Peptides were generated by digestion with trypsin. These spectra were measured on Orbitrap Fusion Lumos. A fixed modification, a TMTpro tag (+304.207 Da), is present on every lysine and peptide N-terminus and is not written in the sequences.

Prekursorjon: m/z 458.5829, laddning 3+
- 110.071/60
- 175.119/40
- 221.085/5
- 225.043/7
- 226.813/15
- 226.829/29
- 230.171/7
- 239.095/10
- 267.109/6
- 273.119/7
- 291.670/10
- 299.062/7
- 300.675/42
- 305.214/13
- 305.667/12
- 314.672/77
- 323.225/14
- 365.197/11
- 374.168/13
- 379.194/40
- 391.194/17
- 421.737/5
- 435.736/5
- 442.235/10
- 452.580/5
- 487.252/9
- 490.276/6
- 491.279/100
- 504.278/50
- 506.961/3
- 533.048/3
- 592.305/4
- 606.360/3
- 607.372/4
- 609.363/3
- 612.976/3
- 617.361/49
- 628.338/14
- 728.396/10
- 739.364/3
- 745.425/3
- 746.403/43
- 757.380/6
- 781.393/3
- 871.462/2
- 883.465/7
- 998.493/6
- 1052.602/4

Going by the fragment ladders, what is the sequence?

Taking the precursor at m/z 458.5829 with its charge of 3+, we get a neutral mass of 1372.727 Da.

Starting from water plus a proton (19.018), the y series reads from the C-terminus:
y1 175.119: +156.101 = R
y3 391.194: +216.075 = tentatively C + L/I, or D + T, or E + S, order unknown
y4 504.278: +113.084 = L/I
y5 617.361: +113.083 = L/I
y6 746.403: +129.042 = E
y7 883.465: +137.062 = H
y8 998.493: +115.028 = perhaps D
Delta mass, final y ion to intact peptide (MH+): 375.24 = A with the terminal +304.21

b series, read from the N-terminus, starting from a proton (1.007):
b? 491.279: +490.272 = tentatively W, or A + D, or E + G, after taking off the terminal +304.21, order unknown
b? 628.338: +137.059 = H
b? 757.380: +129.042 = E

Putting the steps together: A[gap 115.028]HELL[gap 216.075]R. This is not a full sequence. Leu and Ile weigh the same, so both are written L.

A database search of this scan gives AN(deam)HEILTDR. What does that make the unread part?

- N(deam): calculated 115.027, observed 115.028
- TD: calculated 216.075, observed 216.075
The whole peptide comes to 1372.727 Da, against 1372.727 measured.

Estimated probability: 99%
Identified fragments:
491.28 → b2
314.67 → b3^2+
110.07 → imm. H
504.28 → y4
617.36 → y5
746.40 → y6
300.68 → y5-NH3^2+
379.19 → b4^2+
175.12 → y1
391.19 → y3
628.34 → b3
374.17 → y3-NH3
305.21 → cleaved tag
305.67 → b3-H2O^2+
442.24 → y7^2+
728.40 → y6-H2O
487.25 → y4-NH3
883.47 → y7
273.12 → y2-NH3
267.11 → HE internal
998.49 → y8
757.38 → b4
435.74 → b5^2+
452.58 → prec-H2O^3+
739.36 → b4-H2O